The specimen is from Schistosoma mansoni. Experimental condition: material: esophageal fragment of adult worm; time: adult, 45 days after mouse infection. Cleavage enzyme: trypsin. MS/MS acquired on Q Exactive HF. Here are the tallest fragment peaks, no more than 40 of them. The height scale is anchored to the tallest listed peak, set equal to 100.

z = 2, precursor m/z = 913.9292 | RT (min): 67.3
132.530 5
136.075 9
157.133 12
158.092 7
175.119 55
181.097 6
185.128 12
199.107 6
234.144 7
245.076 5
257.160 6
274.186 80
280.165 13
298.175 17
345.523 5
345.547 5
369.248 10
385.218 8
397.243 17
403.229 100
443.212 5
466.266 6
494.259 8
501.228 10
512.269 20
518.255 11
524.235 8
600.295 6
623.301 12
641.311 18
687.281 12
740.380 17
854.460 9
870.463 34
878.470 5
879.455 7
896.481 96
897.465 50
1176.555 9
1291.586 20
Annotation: {"1291.586": "y11", "157.133": "a2", "185.128": "b2", "518.255": "b5-H2O", "136.075": "imm. Y", "1176.555": "y10", "234.144": "y2"}
Interpretation: ALTSYDDEDIDELLSK (strong)
Chemical formula: C78H123N17O33
Calculated monoisotopic mass: 1825.8469 Da
Matched intensity: 11%
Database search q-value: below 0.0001
Protein's organism: Schistosoma mansoni